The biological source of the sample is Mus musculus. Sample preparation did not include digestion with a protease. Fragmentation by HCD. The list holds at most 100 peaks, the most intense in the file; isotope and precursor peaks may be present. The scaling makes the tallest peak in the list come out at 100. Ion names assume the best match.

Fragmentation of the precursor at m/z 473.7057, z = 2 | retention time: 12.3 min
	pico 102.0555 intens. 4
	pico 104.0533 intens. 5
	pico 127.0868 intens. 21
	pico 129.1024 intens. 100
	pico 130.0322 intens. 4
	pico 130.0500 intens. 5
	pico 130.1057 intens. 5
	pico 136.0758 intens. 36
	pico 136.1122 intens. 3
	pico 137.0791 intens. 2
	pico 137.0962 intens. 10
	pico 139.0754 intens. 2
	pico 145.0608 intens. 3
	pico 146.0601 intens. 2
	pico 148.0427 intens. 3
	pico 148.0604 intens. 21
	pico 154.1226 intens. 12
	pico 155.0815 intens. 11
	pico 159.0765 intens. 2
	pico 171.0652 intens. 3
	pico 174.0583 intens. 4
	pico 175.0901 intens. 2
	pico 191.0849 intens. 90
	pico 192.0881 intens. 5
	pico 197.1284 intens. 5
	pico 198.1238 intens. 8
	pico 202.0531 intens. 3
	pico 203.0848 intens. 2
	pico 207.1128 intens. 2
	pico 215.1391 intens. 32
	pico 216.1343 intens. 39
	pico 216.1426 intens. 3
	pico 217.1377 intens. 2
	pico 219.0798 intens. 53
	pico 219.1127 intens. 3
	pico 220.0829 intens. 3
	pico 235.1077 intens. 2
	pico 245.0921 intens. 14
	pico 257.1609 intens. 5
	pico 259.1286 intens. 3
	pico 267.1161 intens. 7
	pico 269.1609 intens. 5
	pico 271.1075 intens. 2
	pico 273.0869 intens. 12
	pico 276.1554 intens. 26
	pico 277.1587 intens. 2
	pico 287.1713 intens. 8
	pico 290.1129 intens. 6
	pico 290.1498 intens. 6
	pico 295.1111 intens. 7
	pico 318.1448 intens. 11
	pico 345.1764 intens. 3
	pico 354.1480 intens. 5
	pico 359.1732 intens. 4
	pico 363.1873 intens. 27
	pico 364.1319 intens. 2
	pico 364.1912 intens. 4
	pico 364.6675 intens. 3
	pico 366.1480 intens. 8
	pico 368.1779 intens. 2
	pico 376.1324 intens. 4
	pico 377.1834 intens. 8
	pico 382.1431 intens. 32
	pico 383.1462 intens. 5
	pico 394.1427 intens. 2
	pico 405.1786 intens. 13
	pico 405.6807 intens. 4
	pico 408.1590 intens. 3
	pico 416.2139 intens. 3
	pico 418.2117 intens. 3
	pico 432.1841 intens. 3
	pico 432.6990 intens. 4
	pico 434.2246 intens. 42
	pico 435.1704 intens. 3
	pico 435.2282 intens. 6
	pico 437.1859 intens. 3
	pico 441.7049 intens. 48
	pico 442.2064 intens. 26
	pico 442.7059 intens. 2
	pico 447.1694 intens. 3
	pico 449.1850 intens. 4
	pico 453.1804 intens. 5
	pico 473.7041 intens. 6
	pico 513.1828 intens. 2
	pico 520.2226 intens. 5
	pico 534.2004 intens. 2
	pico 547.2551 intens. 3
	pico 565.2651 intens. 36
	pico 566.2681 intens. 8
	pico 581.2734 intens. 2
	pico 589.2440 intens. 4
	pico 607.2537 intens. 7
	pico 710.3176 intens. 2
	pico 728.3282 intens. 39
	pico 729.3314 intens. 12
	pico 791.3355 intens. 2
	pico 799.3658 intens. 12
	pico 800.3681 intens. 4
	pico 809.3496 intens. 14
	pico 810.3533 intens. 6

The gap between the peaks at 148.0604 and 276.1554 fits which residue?
Subtraction gives 128.0950, which matches the residue mass of lysine (K) (128.0950).

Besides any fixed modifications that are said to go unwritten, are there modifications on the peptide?
Yes, this peptide has oxidation on M1.

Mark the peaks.
y1 148.06; y2 276.16; y3 363.19; y4 434.22; y5 565.27; y6 728.33; y6 2+ 364.67; y7 799.37; b2 219.08; b3 382.14; b4 513.18; y1-H2O 130.05; y2-NH3 259.13; y3-H2O 345.18; y4-H2O 416.21; y5-H2O 547.26; y6-H2O 710.32; b2-CH4SO 155.08; b3-CH4SO 318.14; b3-H2O 364.13; b4-CH4SO 449.19; b5-CH4SO 520.22; b6-CH4SO 607.25; a2 191.08; a3 354.15; prec-CH4SO 2+ 441.70; prec 2+ 473.70; internal AS 159.08; internal MA-CO 175.09; internal SK-H2O 198.12; internal MA 203.08; internal AY-CO 207.11; internal SK 216.13; internal AY 235.11; internal YM-CO 267.12; internal ASK-H2O 269.16; internal ASK 287.17; internal YM 295.11; internal AYM 366.15; internal MASK 418.21; internal AYMA 437.19; internal YMAS 453.18; immonium E 102.06; immonium M 104.05; immonium Y 136.08; immonium Y M+1 137.08; a2 M+1 192.09; internal SK M+1 217.14; b2 M+1 220.08; y2 M+1 277.16; y3 M+1 364.19; b3 M+1 383.15; y4 M+1 435.23; prec-CH4SO 2+ M+1 442.21; prec-CH4SO 2+ M+2 442.71; y5 M+1 566.27; y6 M+1 729.33; y7 M+1 800.37

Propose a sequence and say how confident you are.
{"M[Oxidation]AYMASKE": "99%"}

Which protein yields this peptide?
Glyceraldehyde-3-phosphate dehydrogenase (Gapdh, P16858), residues 326 to 333; the same sequence is also encoded elsewhere (other genes: 3).

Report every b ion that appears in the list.
b2, b3 and b4.

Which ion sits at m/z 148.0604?
At m/z 148.0604: y1, corresponding to the last residue (E), charge 1+.

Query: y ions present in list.
y1, y2, y3, y4, y5, y6 and y7.